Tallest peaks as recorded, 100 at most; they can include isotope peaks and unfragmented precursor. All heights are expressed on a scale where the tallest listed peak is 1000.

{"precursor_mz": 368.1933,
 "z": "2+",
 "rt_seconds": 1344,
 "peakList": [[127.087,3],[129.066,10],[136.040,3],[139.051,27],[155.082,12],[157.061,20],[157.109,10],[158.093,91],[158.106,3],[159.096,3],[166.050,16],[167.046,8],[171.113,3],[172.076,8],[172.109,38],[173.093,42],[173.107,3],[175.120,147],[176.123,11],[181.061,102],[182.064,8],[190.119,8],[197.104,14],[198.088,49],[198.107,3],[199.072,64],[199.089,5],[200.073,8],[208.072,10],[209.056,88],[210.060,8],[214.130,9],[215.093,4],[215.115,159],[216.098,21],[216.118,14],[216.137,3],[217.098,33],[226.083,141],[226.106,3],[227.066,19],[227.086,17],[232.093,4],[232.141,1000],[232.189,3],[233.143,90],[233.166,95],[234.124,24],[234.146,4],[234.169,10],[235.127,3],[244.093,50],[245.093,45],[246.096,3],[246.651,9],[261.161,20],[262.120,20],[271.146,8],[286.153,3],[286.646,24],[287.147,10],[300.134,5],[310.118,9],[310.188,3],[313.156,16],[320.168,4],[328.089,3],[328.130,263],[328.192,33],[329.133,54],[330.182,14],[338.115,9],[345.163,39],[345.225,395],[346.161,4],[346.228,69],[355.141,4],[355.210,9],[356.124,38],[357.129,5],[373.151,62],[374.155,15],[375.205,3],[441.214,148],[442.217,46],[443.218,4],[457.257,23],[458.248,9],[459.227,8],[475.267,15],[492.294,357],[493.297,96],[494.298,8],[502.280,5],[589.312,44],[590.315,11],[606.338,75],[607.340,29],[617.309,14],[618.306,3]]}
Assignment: GADFIGR
Confidence in the match: 0.95
Chemical formula: C32H50N10O10
Calculated mass: 734.3711 Da
Backbone bonds with an ion: 5 of 6
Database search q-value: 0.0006
Precursor neutral mass: 734.372 Da
Order not fixed by the main ion series: G1-A2
Assignments: 129.066 (b2); 157.109 (y1-H2O); 158.093 (y1-NH3); 159.096 (y1-NH3+i); 171.113 (int. IG); 175.120 (y1); 176.123 (y1+i); 214.130 (y2-H2O); 215.115 (y2-NH3); 216.098 (a3); 216.118 (y2-NH3+i); 226.083 (b3-H2O); 227.086 (b3-H2O+i); 232.141 (y2); 233.143 (y2+i); 233.166 (int. FI-CO); 234.146 (y2+2i); 234.169 (int. FI-CO+i); 244.093 (b3); 246.651 (y4²⁺); 261.161 (int. FI); 345.225 (y3); 346.228 (y3+i); 373.151 (b4-H2O); 374.155 (b4-H2O+i); 475.267 (y4-NH3); 492.294 (y4); 493.297 (y4+i); 494.298 (y4+2i); 589.312 (y5-H2O); 590.315 (y5-H2O+i)

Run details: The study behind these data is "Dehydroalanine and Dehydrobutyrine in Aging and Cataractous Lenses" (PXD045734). Organism(s): Homo sapiens. Recorded for this sample: material: lens fiber cells; extract: urea-insoluble fraction. Proteins were cut into peptides with trypsin. Tandem mass spectra were obtained on Q Exactive by means of HCD fragmentation.